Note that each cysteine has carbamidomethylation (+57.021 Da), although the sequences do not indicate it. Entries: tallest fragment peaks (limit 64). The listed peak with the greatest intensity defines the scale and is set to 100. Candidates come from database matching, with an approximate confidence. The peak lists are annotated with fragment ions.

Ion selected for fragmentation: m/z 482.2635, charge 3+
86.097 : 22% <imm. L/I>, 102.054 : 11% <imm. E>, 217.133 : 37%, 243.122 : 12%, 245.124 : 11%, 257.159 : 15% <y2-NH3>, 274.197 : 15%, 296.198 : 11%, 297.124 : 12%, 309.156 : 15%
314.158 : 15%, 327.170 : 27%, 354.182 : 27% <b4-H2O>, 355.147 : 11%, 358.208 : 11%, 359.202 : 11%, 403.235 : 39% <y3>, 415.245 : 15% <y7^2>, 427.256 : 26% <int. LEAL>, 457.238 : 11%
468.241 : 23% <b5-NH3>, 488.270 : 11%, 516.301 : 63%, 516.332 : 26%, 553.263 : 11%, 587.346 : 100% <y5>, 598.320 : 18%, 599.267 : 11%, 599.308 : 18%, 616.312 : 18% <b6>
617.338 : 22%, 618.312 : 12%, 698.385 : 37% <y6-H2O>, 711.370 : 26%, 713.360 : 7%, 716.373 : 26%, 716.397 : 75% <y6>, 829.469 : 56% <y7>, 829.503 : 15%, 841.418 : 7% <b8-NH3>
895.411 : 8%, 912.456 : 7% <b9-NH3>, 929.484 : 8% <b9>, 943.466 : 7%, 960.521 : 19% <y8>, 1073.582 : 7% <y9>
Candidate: GNSIIMLEALERV
Probability correct: 0.99
Alternative assignments: none close
PTMs: none
Molecular formula: C62H109N17O20S
Theoretical neutral mass: 1443.7755 Da
Precursor mass error: -4.8 ppm

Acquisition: Material from Homo sapiens was analysed. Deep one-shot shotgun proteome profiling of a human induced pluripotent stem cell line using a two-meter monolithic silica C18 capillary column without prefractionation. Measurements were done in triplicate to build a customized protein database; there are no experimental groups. The sample: strain: induced pluripotent stem cell line 606A1, passage 46; material: cell lysate. The proteins underwent trypsin digestion. The mass spectrometer used for acquisition was TripleTOF 5600.